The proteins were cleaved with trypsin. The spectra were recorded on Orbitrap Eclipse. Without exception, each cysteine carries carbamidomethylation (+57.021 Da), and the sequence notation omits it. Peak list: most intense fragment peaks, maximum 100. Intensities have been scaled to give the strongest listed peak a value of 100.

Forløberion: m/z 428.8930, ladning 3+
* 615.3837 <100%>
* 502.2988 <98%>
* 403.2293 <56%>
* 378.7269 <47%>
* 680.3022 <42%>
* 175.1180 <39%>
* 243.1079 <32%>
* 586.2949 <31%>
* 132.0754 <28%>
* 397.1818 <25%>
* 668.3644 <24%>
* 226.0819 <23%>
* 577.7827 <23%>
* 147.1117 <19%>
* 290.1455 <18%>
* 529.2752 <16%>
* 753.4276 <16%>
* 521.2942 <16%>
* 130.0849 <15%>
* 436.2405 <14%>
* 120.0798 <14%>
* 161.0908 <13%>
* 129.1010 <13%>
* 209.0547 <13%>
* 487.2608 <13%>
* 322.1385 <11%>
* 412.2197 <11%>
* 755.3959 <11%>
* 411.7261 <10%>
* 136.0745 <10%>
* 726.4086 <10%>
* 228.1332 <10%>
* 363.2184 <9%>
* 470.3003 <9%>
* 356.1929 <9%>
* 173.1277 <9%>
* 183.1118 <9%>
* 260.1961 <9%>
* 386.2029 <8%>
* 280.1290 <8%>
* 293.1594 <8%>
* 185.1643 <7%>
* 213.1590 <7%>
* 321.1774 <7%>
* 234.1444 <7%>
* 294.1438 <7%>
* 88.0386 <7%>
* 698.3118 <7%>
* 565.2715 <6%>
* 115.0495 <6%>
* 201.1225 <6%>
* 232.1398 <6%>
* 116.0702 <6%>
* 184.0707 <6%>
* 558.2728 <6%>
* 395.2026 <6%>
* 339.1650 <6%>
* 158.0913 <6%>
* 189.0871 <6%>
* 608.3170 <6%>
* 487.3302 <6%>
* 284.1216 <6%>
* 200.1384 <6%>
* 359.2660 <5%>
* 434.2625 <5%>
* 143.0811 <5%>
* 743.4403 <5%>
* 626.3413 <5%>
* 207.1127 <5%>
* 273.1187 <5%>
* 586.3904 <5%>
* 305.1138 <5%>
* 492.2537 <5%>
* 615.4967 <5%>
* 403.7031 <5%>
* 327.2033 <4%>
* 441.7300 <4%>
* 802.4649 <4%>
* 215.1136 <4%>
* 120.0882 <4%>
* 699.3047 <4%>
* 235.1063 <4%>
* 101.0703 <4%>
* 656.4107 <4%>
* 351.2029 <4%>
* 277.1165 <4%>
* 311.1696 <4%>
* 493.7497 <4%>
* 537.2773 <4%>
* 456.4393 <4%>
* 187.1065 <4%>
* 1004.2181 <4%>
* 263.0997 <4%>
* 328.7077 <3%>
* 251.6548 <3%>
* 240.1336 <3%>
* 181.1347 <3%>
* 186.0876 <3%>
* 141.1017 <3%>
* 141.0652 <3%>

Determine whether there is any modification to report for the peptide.
No reportable modification.

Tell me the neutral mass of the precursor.
(m/z − 1.00728) × 3 = 1283.657 Da.

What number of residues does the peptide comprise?
Number of residues: 11.

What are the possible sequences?
LNADDLRPSQR
P(correct): 99%
Close rivals: none found

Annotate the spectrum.
  88.0386 immonium D
  101.0703 immonium Q
  158.0913 y1-17
  175.1180 y1
  200.1384 a2
  228.1332 b2
  378.7269 y6^2+
  436.2405 y7^2+
  487.2608 y4
  493.7497 y8^2+
  529.2752 y9^2+
  577.7827 y10-17^2+
  586.2949 y10^2+
  626.3413 y5-17
Probable co-eluting peptide: TSFSLSSK, 2+, precursor 428.72. Ions: y1 147.1117, b2 189.0871, y2 234.1444, y3 321.1774, y4 434.2625, y5 521.2942, y6 668.3644, y7 755.3959